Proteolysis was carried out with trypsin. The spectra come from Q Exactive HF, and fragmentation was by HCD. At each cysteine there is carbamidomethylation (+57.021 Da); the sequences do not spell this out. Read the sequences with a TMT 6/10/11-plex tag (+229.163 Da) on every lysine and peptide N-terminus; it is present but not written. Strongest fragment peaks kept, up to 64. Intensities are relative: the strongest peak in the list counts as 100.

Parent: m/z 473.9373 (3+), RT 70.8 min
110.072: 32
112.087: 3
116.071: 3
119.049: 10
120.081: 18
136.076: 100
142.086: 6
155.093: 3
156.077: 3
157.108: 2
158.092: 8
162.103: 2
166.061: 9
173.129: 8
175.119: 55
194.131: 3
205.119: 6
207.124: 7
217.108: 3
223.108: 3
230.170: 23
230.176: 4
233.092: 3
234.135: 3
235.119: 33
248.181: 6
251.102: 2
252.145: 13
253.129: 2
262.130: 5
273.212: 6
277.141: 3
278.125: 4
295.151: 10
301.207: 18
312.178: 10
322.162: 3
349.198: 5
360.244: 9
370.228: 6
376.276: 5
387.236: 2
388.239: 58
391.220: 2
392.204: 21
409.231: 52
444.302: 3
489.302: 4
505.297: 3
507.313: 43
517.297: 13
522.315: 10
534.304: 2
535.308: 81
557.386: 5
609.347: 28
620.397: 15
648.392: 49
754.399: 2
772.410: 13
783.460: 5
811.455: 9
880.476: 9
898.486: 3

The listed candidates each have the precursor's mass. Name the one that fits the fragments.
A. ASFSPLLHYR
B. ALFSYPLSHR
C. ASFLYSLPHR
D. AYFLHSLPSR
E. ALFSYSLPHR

Option C.

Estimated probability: 99%
Peak identities: 110.072 immonium H | 112.087 immonium R-NH3 | 120.081 immonium F | 136.076 immonium Y | 157.108 y1-H2O | 158.092 y1-NH3 | 175.119 y1 | 205.119 y3++ | 207.124 PH-CO internal | 223.108 YS-CO internal | 230.170 cleaved tag | 233.092 YS-H2O internal | 235.119 PH internal | 251.102 YS internal | 273.212 a1 | 295.151 y2-NH3 | 301.207 b1 | 312.178 y2 | 360.244 a2 | 370.228 b2-H2O | 388.239 b2 | 391.220 y3-H2O | 392.204 y3-NH3 | 409.231 y3 | 507.313 a3 | 517.297 b3-H2O | 522.315 y4 | 535.308 b3 | 609.347 y5 | 620.397 a4 | 648.392 b4 | 754.399 y6-H2O | 772.410 y6 | 783.460 a5 | 811.455 b5 | 880.476 b6-H2O | 898.486 b6